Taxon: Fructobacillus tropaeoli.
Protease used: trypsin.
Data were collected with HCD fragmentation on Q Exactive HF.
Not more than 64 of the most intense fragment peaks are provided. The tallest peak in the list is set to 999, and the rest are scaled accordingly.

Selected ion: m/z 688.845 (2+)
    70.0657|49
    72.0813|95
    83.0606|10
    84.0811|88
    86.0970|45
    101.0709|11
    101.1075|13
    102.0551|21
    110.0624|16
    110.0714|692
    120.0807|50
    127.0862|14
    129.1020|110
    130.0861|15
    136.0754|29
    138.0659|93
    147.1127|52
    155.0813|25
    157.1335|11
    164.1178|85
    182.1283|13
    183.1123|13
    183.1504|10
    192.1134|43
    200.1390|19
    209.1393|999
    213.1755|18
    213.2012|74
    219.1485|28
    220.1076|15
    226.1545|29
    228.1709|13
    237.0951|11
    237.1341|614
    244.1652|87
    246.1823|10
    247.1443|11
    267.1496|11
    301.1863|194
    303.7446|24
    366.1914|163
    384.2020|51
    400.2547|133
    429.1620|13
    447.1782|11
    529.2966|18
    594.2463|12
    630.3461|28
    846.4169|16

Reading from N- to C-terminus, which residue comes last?
The residue is lysine (K).

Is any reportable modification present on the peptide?
No.

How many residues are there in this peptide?
Length: 12 residues.

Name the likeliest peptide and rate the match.
HVFFSETEVGPK
Assignment confidence: confident

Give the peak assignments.
- 70.0657: imm P
- 72.0813: imm V
- 84.0811: imm K-NH3
- 101.1075: imm K
- 102.0551: imm E
- 110.0714: imm H
- 120.0807: imm F
- 127.0862: int(GP-CO)
- 129.1020: y1-H2O
- 130.0861: y1-NH3
- 147.1127: y1
- 155.0813: int(GP)
- 209.1393: a2
- 219.1485: int(VF-CO)
- 226.1545: y2-H2O
- 237.1341: b2
- 244.1652: y2
- 247.1443: int(VF)
- 301.1863: y3
- 366.1914: b3-H2O
- 384.2020: b3
- 400.2547: y4
- 529.2966: y5
- 630.3461: y6
- 846.4169: y8

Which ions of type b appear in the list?
b2 and b3.

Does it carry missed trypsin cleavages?
No missed sites.